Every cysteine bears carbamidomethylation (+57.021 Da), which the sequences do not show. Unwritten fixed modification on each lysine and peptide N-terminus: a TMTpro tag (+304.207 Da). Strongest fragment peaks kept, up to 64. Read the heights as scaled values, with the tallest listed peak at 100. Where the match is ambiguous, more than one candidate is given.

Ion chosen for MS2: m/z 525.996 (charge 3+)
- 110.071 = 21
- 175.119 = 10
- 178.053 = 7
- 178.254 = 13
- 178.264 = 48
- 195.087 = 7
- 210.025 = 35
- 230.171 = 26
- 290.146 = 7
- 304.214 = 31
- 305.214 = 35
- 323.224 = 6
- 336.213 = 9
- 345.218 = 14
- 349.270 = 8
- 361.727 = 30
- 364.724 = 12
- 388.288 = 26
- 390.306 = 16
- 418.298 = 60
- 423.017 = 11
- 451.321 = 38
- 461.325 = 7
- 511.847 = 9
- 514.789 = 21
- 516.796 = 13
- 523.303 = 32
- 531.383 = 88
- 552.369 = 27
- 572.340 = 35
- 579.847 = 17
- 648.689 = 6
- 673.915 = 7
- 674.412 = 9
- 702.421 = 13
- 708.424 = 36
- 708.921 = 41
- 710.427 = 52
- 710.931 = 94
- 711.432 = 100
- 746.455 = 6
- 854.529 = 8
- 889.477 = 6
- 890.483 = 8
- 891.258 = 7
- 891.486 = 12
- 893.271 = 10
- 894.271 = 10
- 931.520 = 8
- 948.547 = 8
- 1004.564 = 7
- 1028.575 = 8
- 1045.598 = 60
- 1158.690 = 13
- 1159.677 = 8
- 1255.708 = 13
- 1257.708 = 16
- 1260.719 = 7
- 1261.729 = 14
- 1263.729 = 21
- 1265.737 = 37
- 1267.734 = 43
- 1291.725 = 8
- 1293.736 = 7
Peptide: ILPPEDRK - 0.99
Explained intensity: 33%
Cleavages seen: 6 of 7
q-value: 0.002
Organism: Mus musculus
Measured neutral mass: 1574.966 Da
Assigned peaks:
- 110.071 = 21 "?"
- 175.119 = 10 "?"
- 178.053 = 7 "?"
- 178.254 = 13 "?"
- 178.264 = 48 "?"
- 195.087 = 7 "?"
- 210.025 = 35 "?"
- 230.171 = 26 "?"
- 290.146 = 7 "?"
- 304.214 = 31 "y2^2"
- 305.214 = 35 "intact tag"
- 323.224 = 6 "?"
- 336.213 = 9 "?"
- 345.218 = 14 "?"
- 349.270 = 8 "?"
- 361.727 = 30 "y3^2"
- 364.724 = 12 "?"
- 388.288 = 26 "?"
- 390.306 = 16 "a1"
- 418.298 = 60 "b1"
- 423.017 = 11 "?"
- 451.321 = 38 "y1"
- 461.325 = 7 "?"
- 511.847 = 9 "?"
- 514.789 = 21 "y6-17^2"
- 516.796 = 13 "?"
- 523.303 = 32 "y6^2"
- 531.383 = 88 "b2"
- 552.369 = 27 "?"
- 572.340 = 35 "?"
- 579.847 = 17 "y7^2"
- 648.689 = 6 "?"
- 673.915 = 7 "?"
- 674.412 = 9 "?"
- 702.421 = 13 "?"
- 708.424 = 36 "?"
- 708.921 = 41 "?"
- 710.427 = 52 "?"
- 710.931 = 94 "?"
- 711.432 = 100 "?"
- 746.455 = 6 "?"
- 854.529 = 8 "b5"
- 889.477 = 6 "?"
- 890.483 = 8 "?"
- 891.258 = 7 "?"
- 891.486 = 12 "?"
- 893.271 = 10 "?"
- 894.271 = 10 "?"
- 931.520 = 8 "y5-17"
- 948.547 = 8 "y5"
- 1004.564 = 7 "?"
- 1028.575 = 8 "y6-17"
- 1045.598 = 60 "y6"
- 1158.690 = 13 "y7"
- 1159.677 = 8 "?"
- 1255.708 = 13 "?"
- 1257.708 = 16 "?"
- 1260.719 = 7 "?"
- 1261.729 = 14 "?"
- 1263.729 = 21 "?"
- 1265.737 = 37 "?"
- 1267.734 = 43 "?"
- 1291.725 = 8 "?"
- 1293.736 = 7 "?"

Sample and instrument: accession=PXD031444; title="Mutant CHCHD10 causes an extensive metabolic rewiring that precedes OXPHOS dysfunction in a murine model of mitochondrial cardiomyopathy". The sample under study is from Mus musculus. Experimental condition: material: heart. Proteins were digested with trypsin. Fragmentation was carried out by HCD, with Orbitrap Fusion Lumos as the instrument.